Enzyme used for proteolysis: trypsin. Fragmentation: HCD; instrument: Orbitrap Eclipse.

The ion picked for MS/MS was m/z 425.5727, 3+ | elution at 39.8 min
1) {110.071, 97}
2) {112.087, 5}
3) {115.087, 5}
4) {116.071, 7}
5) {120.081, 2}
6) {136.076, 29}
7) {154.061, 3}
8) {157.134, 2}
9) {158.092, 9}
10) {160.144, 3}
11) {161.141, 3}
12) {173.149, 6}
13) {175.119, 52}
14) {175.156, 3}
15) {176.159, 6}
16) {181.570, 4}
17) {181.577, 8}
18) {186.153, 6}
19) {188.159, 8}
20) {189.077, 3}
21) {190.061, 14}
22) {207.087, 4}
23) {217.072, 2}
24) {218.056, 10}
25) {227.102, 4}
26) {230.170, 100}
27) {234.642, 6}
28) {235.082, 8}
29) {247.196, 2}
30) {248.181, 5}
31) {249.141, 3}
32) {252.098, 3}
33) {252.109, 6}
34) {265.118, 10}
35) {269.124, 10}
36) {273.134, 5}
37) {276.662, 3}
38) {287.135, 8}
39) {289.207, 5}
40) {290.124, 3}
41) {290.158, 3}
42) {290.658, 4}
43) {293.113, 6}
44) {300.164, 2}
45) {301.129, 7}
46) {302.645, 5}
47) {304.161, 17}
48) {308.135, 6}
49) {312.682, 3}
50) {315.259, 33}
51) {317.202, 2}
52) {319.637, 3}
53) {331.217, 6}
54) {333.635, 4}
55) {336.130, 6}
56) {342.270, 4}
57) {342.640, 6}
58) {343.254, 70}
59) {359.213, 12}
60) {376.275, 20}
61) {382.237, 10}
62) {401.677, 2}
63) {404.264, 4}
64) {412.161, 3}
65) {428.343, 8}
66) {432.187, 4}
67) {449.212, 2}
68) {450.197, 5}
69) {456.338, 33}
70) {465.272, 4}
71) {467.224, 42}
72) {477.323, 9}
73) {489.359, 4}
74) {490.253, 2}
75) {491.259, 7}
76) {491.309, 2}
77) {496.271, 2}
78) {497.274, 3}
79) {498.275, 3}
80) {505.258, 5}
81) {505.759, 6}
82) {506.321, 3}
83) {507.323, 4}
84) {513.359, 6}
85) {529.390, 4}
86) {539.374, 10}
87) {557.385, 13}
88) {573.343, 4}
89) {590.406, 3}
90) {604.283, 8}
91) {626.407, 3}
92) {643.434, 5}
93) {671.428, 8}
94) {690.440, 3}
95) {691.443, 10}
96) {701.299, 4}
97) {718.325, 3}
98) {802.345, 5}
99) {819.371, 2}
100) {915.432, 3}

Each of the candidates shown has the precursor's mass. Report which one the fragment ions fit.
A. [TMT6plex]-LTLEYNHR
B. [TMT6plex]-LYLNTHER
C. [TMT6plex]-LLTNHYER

Choose C, [TMT6plex]-LLTNHYER. b and y ion matches: 4 for A, 4 for B and 11 for C.

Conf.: very high, 99%
Fragment ions: 110.071 (imm H), 112.087 (imm R-NH3), 136.076 (imm Y), 158.092 (y1-NH3), 175.119 (y1), 230.170 (whole tag), 252.109 (internal-NH), 265.118 (internal-YE-CO), 273.134 (internal-HY-CO), 287.135 (y2-NH3), 293.113 (internal-YE), 301.129 (internal-HY), 302.645 (y4^2), 304.161 (y2), 315.259 (a1), 343.254 (b1), 401.677 (y6-NH3^2), 428.343 (a2), 449.212 (y3-H2O), 450.197 (y3-NH3), 456.338 (b2), 467.224 (y3), 529.390 (a3), 539.374 (b3-H2O), 557.385 (b3), 604.283 (y4), 643.434 (a4), 671.428 (b4), 701.299 (y5-NH3), 718.325 (y5), 802.345 (y6-NH3), 819.371 (y6), 915.432 (y7-NH3)